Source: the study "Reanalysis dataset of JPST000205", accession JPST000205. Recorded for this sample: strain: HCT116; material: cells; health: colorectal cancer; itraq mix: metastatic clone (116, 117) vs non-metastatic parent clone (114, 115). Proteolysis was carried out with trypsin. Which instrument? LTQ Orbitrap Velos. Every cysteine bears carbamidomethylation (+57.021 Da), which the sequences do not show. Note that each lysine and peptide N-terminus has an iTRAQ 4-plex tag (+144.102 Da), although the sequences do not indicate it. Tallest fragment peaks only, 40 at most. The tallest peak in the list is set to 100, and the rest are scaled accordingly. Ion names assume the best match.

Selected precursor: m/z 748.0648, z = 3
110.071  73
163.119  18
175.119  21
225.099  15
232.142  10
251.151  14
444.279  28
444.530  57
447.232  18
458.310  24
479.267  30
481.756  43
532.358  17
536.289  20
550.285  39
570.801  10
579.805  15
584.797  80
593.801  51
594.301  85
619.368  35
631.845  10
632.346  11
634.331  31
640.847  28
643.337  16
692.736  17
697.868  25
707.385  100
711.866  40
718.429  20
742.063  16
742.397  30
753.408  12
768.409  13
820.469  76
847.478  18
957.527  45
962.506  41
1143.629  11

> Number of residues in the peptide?
Residues: 17.

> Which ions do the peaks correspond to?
{"y1 +R": 175.12, "y4 +SAN": 447.23, "y5 +F": 594.30, "y6 +L": 707.39, "y7 +L": 820.47, "y8 +H": 957.53, "y8++": 479.27, "y10 +SV": 1143.63, "y11++ +H": 640.85, "b3 +KSD": 619.37, "b4 +V": 718.43, "b5 +E": 847.48, "b6 +D": 962.51, "b6++": 481.76, "b7++ +H": 550.29, "b8++ +S": 593.80, "b9++ +V": 643.34, "b10++ +H": 711.87, "b11++ +L": 768.41, "y11-H2O++": 631.85, "b8-H2O++": 584.80, "b9-H2O++": 634.33, "p-H2O+++": 742.06, "p-NH3+++": 742.40, "int(HS)": 225.10, "int(HL)": 251.15, "imm(H)": 110.07, "y11-H2O++ M+1": 632.35}

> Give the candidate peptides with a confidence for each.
{"KSDVEDHSVHLLFSANR": "very high"}